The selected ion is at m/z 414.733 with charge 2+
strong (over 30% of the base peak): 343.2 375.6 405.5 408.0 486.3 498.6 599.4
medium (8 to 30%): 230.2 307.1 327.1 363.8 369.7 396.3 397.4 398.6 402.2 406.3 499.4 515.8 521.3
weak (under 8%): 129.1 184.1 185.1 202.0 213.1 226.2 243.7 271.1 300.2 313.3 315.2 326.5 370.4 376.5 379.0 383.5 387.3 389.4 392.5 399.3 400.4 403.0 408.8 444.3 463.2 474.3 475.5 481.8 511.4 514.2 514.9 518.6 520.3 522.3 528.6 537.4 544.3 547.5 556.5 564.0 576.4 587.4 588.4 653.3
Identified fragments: 202.0: a(2), 213.1: b(2)-NH3, 230.2: b(2), 315.2: a(3), 343.2: b(3), 389.4: y(3), 405.5: precursor-H2O^2, 486.3: y(4), 599.4: y(5)
Possible sequences: {"NDLPLTR": "70%", "anything else": "30%"}
Neutral mass: 827.451 Da

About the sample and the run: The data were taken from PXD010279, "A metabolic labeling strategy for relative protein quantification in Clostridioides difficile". The sample was prepared from Clostridioides difficile 630. Sample details: strain: 630Δerm; material: cells; extract: cytosolic protein fraction; medium: brain heart infusion (BHI) complex medium; time: late exponential phase; internal standard: 15N-labelled cells grown on 15N-CDCM. Digestion: trypsin. The mass spectrometer used was LTQ Orbitrap Velos, with CID as the fragmentation method. Fragments were measured at unit resolution, so match them within 0.5 m/z.